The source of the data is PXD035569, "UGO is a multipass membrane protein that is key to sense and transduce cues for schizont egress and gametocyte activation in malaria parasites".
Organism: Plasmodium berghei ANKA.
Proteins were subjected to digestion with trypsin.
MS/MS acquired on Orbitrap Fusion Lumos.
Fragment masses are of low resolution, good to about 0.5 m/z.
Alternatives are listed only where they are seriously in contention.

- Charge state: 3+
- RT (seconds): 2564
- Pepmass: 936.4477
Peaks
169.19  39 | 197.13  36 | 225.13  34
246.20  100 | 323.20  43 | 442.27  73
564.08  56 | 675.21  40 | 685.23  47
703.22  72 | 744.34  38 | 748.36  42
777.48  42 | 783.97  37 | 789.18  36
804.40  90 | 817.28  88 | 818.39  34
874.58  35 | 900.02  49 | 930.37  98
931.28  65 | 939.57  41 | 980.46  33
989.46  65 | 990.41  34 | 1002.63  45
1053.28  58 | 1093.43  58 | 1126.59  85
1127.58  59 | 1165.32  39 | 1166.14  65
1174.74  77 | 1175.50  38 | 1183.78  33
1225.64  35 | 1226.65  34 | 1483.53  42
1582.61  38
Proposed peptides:
1) ADYESHNLYTC[Carbamidomethyl]EVVHK[Carbamidomethyl]TSSSPVVK (prob. 55%)
2) ADYESHNLYTC[Carbamidomethyl]EVVH[Carbamidomethyl]KTSSSPVVK (prob. 30%)
Same sequence; the site is what is uncertain.
Neutral mass: 2806.321 Da
Identified fragments for the first candidate:
  246.20 y2
  442.27 y4
  685.23 b6-H2O
  703.22 b6
  748.36 y19^3
  804.40 y8
  817.28 b7
  818.39 b7 13C
  874.58 y22^3
  930.37 b8
  931.28 b8 13C
  939.57 y16^2
  989.46 y9
  990.41 y9 13C
  1002.63 b16^2
  1053.28 y18^2 or b17^2
  1093.43 b9
  1126.59 y10
  1127.58 y10 13C
  1165.32 y20^2
  1183.78 b20^2
  1225.64 y11
  1226.65 y11 13C
  1483.53 b12
  1582.61 b13